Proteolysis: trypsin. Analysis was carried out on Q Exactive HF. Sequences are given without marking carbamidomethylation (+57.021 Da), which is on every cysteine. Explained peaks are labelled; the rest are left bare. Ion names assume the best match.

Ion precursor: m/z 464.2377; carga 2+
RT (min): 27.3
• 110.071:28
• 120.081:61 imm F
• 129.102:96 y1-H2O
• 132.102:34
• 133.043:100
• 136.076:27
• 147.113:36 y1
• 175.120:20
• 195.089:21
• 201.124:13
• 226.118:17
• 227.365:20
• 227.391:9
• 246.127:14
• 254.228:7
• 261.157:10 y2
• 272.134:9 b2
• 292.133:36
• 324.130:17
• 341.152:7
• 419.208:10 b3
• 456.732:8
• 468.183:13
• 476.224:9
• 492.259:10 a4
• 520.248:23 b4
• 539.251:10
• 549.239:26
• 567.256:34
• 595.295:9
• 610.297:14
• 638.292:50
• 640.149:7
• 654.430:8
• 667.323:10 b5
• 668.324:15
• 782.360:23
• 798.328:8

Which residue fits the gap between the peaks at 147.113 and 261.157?
Gap of 114.044 observed, consistent with residue mass 114.043 for asparagine (N).

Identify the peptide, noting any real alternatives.
RDFTFNK (95%)